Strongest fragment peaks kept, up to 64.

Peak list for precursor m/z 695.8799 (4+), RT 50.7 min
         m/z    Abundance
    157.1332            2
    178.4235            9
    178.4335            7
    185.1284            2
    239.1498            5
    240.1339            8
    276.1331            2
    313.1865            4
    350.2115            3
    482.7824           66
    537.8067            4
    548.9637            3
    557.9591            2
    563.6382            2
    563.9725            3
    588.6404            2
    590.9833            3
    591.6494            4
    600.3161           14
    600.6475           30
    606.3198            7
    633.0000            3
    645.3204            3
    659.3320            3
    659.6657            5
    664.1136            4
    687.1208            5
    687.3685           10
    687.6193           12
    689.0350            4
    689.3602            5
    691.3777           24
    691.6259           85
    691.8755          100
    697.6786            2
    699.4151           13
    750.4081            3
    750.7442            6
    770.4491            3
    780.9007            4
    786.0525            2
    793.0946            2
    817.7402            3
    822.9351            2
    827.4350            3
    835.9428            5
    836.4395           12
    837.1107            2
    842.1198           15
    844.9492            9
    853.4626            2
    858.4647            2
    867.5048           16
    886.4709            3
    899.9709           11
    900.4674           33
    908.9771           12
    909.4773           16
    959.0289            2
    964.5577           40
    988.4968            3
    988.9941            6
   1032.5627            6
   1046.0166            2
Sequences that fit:
1. QKFQSVFTVTRQTHQPPAPNSLIR	highly likely, 90%
Mods: none; Calculated monoisotopic mass: 2779.4882 Da; Precursor mass error: +0.8 ppm; Intensity explained: 74%; Backbone bonds with an ion: 9 of 23; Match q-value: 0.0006; Protein match: Complement C1q subcomponent subunit C (C1QC, P02747); Protein positions: 116-139; Taxon: Homo sapiens; Measured neutral mass: 2779.490 Da; Order not shown by the fragments: Q1-K2, S5-V9, T10-H14, P19-R24
Explained peaks: 699.4151 -> y6 | 350.2115 -> y6++ | 770.4491 -> y7 | 867.5048 -> y8 | 964.5577 -> y9 | 482.7824 -> y9++ | 858.4647 -> y15++ | 750.4081 -> y20+++ | 793.0946 -> y21+++ | 842.1198 -> y22+++ | 844.9492 -> b14++ | 563.6382 -> b14+++ | 908.9771 -> b15++ | 606.3198 -> b15+++ | 537.8067 -> y10-H2O++ | 239.1498 -> b2-H2O | 240.1339 -> b2-NH3 | 835.9428 -> b14-H2O++ | 836.4395 -> b14-NH3++ | 899.9709 -> b15-H2O++ | 900.4674 -> b15-NH3++ | 691.3777 -> precursor-H2O++++ | 691.6259 -> precursor-NH3++++ | 276.1331 -> int. FQ | 563.9725 -> b14+++ M+1 | 691.8755 -> precursor-NH3++++ M+1 | 750.7442 -> y20+++ M+1 | 909.4773 -> b15++ M+1

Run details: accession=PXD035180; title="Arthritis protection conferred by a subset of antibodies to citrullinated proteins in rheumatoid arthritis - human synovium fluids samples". The sample was sourced from Homo sapiens. The sample: material: synovial fluid, immunoprecipitated; clinical group: rheumatoid arthritis. The protease used was trypsin. Acquisition details: instrument Orbitrap Fusion Lumos, fragmentation HCD.